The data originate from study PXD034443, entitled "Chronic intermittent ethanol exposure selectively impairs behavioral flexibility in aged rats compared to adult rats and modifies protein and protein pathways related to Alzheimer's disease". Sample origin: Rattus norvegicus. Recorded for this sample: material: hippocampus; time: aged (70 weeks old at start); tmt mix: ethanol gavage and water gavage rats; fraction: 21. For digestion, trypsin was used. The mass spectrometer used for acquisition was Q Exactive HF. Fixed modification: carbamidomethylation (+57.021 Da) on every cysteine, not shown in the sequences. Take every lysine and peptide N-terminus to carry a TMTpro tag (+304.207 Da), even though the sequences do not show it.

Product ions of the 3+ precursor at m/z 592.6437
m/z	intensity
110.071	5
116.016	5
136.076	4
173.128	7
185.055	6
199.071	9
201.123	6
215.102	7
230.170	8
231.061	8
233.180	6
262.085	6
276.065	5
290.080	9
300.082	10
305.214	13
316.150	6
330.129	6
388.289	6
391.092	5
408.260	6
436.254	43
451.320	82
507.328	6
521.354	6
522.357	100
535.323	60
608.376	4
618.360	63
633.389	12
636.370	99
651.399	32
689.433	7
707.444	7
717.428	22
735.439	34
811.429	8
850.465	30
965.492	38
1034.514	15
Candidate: MVTVN(+0.98)DCEAK
Probability: 99%
Next best: none
PTMs: deamidation on N5
Explained intensity: 89%
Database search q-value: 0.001
Source protein: Sodium- and chloride-dependent GABA transporter 3 (Slc6a11, P31647)
Protein positions: 601-610
Protein's organism: Rattus norvegicus
Peak assignments: 173.128 VT-CO internal | 201.123 VT internal | 215.102 VN(+0.98) internal | 231.061 N(+0.98)D internal | 262.085 CE-CO internal | 276.065 DC internal | 290.080 CE internal | 305.214 tag ion | 316.150 TVN(+0.98) internal | 330.129 VN(+0.98)D internal | 391.092 N(+0.98)DC internal | 408.260 a1 | 436.254 b1 | 451.320 y1 | 507.328 a2 | 522.357 y2 | 535.323 b2 | 608.376 a3 | 618.360 b3-H2O | 633.389 y3-H2O | 636.370 b3 | 651.399 y3 | 707.444 a4 | 717.428 b4-H2O | 735.439 b4 | 811.429 y4 | 850.465 b5 | 965.492 b6